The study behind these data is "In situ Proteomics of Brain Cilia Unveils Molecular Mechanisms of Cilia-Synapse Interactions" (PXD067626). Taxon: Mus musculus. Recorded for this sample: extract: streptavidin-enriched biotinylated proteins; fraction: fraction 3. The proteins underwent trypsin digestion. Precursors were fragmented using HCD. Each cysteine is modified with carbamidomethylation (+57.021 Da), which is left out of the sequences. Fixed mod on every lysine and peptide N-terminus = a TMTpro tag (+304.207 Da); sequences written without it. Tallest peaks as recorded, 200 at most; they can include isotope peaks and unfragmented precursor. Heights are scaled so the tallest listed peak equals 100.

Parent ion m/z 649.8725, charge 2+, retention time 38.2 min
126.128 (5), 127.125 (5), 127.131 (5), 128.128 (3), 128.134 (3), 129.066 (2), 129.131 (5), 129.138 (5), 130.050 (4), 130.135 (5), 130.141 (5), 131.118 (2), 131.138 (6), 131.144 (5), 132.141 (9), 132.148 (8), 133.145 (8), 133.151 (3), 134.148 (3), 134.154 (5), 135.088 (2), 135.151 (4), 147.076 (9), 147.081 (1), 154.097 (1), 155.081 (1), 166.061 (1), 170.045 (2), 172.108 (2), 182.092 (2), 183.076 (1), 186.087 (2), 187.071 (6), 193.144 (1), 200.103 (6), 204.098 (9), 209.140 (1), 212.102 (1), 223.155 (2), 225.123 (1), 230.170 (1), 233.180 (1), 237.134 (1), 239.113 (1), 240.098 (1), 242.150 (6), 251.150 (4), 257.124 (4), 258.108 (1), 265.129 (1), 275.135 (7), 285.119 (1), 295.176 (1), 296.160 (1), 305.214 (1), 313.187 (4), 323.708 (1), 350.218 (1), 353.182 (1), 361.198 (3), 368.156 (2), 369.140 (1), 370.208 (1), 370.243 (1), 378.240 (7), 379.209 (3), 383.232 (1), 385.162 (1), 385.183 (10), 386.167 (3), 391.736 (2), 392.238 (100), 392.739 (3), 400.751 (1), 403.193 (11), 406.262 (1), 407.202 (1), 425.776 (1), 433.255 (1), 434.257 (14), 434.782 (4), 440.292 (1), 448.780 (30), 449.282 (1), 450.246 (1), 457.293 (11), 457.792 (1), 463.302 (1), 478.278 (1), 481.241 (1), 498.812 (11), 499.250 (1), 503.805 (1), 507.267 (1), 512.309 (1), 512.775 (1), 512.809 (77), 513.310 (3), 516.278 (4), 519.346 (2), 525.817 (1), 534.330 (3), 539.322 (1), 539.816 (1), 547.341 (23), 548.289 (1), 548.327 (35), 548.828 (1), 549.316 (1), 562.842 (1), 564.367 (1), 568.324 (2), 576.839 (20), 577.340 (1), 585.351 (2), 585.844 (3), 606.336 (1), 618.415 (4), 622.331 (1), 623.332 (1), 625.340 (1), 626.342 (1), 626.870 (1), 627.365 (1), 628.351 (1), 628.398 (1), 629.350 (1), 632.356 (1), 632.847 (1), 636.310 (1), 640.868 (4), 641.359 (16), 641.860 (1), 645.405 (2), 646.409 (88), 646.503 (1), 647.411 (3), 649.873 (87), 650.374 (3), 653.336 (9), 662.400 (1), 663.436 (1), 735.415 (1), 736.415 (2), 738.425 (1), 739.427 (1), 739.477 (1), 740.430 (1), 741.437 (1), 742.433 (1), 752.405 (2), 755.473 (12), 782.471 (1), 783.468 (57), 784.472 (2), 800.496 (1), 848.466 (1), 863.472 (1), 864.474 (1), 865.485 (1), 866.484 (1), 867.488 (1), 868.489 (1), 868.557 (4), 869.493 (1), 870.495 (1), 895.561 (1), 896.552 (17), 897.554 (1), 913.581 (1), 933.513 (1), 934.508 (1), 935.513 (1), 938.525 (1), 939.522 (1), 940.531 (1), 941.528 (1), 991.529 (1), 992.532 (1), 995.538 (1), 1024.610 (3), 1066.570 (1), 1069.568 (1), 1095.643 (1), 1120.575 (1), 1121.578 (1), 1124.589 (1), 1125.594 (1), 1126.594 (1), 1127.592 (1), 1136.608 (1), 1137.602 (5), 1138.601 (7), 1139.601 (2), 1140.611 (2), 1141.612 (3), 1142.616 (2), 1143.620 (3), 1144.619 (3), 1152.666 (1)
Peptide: EIVHIQAGQ
Posterior probability: 0.50
Other contenders: EIVHLQAGQ (confidence 0.50)
I/L variants: identical fragment masses.
Peak identities (best match): 126.128 reporter; 127.125 reporter; 127.131 reporter; 128.128 reporter; 128.134 reporter; 129.066 y1-H2O; 129.131 reporter; 129.138 reporter; 130.135 reporter; 130.141 reporter; 131.138 reporter; 131.144 reporter; 132.141 reporter; 132.148 reporter; 133.145 reporter; 133.151 reporter; 134.148 reporter; 134.154 reporter; 135.151 reporter; 147.076 y1; 172.108 QA-CO internal; 186.087 y2-H2O; 187.071 y2-NH3; 200.103 QA internal; 204.098 y2; 209.140 VH-CO internal; 223.155 HI-CO internal; 237.134 VH internal; 242.150 IQ internal; 251.150 HI internal; 257.124 y3-H2O; 258.108 y3-NH3; 275.135 y3; 305.214 intact tag; 313.187 IQA internal; 350.218 IVH internal; 370.208 IQAG internal; 379.209 HIQ internal; 383.232 b4-H2O++; 385.183 y4-H2O; 386.167 y4-NH3; 392.238 b4++; 392.739 b4++ isotope; 403.193 y4; 406.262 a1; 434.257 b1; 448.780 b5++; 449.282 b5++ isotope; 450.246 HIQA internal; 463.302 IVHI internal; 478.278 VHIQ internal; 499.250 y5-NH3; 503.805 b6-H2O++; 512.809 b6++; 513.310 b6++ isotope; 516.278 y5; 519.346 a2; 539.322 b7-H2O++; 539.816 b7-NH3++; 547.341 b2; 548.327 b7++; 548.828 b7++ isotope; 568.324 b8-NH3++; 576.839 b8++; 577.340 b8++ isotope; 618.415 a3; 628.398 b3-H2O; 636.310 y6-NH3; 640.868 parent-H2O++; 641.359 parent-NH3++; 641.860 parent-NH3++ isotope; 646.409 b3; 647.411 b3 isotope; 649.873 parent++; 650.374 parent++ isotope; 653.336 y6; 752.405 y7; 755.473 a4; 783.468 b4; 784.472 b4 isotope; 848.466 y8-NH3; 865.485 y8; 866.484 y8 isotope; 868.557 a5; 896.552 b5; 897.554 b5 isotope; 1024.610 b6; 1095.643 b7; 1152.666 b8